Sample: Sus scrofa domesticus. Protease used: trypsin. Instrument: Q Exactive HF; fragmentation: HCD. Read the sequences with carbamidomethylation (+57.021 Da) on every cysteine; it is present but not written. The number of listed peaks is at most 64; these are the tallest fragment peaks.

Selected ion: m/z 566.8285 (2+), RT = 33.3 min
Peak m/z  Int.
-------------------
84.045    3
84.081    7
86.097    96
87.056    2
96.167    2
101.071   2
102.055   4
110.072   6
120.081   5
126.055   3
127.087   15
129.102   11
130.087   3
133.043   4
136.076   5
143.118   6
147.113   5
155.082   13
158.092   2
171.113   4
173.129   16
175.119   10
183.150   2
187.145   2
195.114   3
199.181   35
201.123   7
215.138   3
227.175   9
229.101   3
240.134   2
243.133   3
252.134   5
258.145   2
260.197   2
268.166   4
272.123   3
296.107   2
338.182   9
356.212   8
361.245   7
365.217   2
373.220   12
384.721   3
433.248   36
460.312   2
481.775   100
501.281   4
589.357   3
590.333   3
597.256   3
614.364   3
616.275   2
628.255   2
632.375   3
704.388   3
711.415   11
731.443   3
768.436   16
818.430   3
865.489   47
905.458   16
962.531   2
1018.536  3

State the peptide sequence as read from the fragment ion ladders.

Taking the precursor at m/z 566.8285 with its charge of 2+, we get a neutral mass of 1131.642 Da.

y series read C-terminus first; origin at water plus a proton (19.018):
y1 175.119: +156.101 = R
y3 373.220: +198.101 = possibly P + T (order not shown)
y4 501.281: +128.061 = Q
y5 614.364: +113.083 = L/I
y6 711.415: +97.051 = P
y7 768.436: +57.021 = G
y8 865.489: +97.053 = P
Remainder from the last y ion to MH+: 267.16 = an unassigned stretch

b series, read from the N-terminus, starting from a proton (1.007):
b2 171.113: +170.106 = possibly A + V, or G + L/I (order not shown)
b3 268.166: +97.053 = P
b4 365.217: +97.051 = P
b ion 632.375: +267.158 = an unassigned stretch

Together the steps give [gap 170.106]PPGPLQ[gap 198.101]R, with each open stretch written as its mass. Any L could be I.

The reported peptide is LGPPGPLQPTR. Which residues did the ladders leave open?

The gap of 170.106 is LG, calculated 170.106.
The gap of 198.101 is PT, calculated 198.100.
Its calculated mass is 1131.640 Da, and the precursor gives 1131.642.

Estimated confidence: confident, 99%
Fragment annotation: 84.045 Imm-Q-17, 86.097 Imm-L/I, 101.071 Imm-Q, 127.087 int(GP-28), 143.118 a2, 155.082 int(GP), 158.092 y1-17, 171.113 b2, 175.119 y1, 195.114 int(PP), 252.134 int(GPP), 268.166 b3, 356.212 y6^2, 365.217 b4, 373.220 y3, 384.721 y7^2, 433.248 y8^2, 481.775 y9^2, 501.281 y4, 590.333 int(PPGPLQ), 614.364 y5, 632.375 b7, 711.415 y6, 768.436 y7, 865.489 y8
Probable co-eluting peptide: LLSNDEVTIK [z=2] - 147.113 y1, 227.175 b2, 260.197 y2, 361.245 y3, 460.312 y4, 589.357 y5, 704.388 y6, 818.430 y7, 905.458 y8, 1018.536 y9